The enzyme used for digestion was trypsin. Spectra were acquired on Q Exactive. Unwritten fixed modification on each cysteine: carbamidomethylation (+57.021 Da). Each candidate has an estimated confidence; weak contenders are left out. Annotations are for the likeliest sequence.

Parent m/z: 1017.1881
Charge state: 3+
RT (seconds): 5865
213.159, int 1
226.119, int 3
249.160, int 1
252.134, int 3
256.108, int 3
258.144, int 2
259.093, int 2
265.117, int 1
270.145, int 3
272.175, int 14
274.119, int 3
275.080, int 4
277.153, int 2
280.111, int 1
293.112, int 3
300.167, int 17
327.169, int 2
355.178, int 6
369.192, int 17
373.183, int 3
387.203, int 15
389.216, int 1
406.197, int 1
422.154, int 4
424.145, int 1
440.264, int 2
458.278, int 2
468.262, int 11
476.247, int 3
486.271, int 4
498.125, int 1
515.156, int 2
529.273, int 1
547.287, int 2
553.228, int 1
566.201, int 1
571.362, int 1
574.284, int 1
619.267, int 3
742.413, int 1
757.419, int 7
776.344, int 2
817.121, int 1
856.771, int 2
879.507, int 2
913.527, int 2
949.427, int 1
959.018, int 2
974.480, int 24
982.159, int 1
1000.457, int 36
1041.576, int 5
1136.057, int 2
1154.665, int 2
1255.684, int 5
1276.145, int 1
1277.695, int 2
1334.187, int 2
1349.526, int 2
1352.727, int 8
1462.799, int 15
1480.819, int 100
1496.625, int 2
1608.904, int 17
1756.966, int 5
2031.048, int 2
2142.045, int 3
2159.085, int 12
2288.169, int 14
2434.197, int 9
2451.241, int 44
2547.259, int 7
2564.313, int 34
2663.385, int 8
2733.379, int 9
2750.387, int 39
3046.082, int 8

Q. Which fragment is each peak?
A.
y14 1480.819
y21 2451.241
y24 2750.387
y22 2564.313
b3-H2O 369.192
y15 1608.904
b2 300.167
y14-H2O 1462.799
b3 387.203
a2 272.175
y20 2288.169
y19 2159.085
b4-H2O 468.262
y21-NH3 2434.197
y24-NH3 2733.379
y23 2663.385
y22-NH3 2547.259
y8 757.419
y10 1041.576
b4 486.271
internal YEE 422.154
internal NC 275.080
y19-NH3 2142.045
y5 476.247
internal YE 293.112
internal WS 274.119
internal WS-H2O 256.108
internal PQ 226.119
internal EE 259.093
internal IY 277.153
y20-NH3++ 1136.057
y6 547.287
y9 913.527
y11 1154.665
a4 458.278
internal PQT 327.169
y4 389.216
internal IY-CO 249.160
internal IYE 406.197
internal YE-CO 265.117
y6-H2O 529.273
internal VI 213.159

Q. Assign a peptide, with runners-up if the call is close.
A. IWSVIYEENCFKPQTIQRPLASGQGK
Confidence: high
Close rivals: none in contention

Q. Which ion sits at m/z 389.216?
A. m/z 389.216 is due to y4, that is, the last 4 residues (GQGK), charge 1+.

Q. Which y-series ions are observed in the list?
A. y4, y5, y6, y8, y9, y10, y11, y14, y15, y19, y20, y21, y22, y23 and y24.